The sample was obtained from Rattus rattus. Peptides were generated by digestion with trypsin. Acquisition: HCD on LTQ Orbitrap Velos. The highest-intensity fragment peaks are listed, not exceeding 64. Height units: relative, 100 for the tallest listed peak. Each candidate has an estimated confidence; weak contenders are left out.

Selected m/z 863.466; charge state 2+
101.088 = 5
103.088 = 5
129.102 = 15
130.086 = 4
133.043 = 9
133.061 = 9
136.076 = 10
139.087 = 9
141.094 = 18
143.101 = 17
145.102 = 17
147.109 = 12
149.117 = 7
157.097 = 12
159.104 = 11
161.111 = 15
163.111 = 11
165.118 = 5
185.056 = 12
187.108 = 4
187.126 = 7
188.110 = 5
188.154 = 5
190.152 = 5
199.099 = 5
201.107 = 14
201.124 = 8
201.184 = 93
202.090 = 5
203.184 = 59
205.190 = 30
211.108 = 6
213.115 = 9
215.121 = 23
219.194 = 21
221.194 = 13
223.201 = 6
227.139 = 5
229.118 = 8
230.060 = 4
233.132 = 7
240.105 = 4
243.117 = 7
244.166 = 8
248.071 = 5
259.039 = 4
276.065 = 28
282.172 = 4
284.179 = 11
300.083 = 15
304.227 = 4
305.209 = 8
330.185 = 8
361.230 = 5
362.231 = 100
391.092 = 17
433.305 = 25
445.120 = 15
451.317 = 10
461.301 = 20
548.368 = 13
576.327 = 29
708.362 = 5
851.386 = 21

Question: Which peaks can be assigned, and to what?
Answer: y1 (451.317) | y2 (548.368) | b1 (362.231) | b2 (461.301) | b3 (576.327) | b5 (851.386) | a2 (433.305) | DC[Carbamidomethyl]D internal (391.092) | imm(C(cam)) (133.043) | intact tag (305.209)

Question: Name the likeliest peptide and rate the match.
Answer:
1. [iTRAQ8plex]-GVDC[Carbamidomethyl]DIDVPK[iTRAQ8plex] (0.99)

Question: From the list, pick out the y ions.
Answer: y1 and y2.

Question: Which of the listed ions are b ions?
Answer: b1, b2, b3 and b5.